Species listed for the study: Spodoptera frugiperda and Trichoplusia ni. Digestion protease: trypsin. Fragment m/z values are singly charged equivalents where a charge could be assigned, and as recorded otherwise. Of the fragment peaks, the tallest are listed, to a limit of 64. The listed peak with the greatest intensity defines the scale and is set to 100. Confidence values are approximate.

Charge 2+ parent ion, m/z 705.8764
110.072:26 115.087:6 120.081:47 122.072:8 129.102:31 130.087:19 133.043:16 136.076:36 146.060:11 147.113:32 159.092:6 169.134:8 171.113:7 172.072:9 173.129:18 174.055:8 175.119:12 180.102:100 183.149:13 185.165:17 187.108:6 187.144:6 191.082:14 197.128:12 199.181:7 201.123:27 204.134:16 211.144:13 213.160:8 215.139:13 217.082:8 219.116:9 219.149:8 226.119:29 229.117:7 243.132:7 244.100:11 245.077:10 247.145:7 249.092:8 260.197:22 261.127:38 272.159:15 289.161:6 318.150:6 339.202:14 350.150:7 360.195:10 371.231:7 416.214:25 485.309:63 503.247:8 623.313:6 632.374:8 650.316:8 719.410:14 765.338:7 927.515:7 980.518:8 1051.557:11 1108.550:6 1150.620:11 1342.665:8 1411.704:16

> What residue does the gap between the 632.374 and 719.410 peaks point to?
The spacing comes out at 87.036. That corresponds to serine (S), residue mass 87.032.

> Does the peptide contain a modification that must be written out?
Yes, this peptide carries oxidation on M2.

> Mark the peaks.
ion	m/z
y1+	147.113
y2+	260.197
y4+	485.309
y5+	632.374
y6+	719.410
y8+	980.518
y9+	1051.557
y10+	1150.620
b2+	261.127
b3+	360.195
y1-H2O+	129.102
y1-NH3+	130.087
y3-NH3+	371.231
b2-CH4SO+	197.128
M[Oxidation]VA internal	318.150
PQI internal	339.202
Imm-F	120.081

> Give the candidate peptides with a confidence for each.
LM[Oxidation]VANFSFPQIK [high]

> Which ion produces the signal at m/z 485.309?
At m/z 485.309 the ion is y4+, which denotes the last 4 residues (PQIK), charge 1+.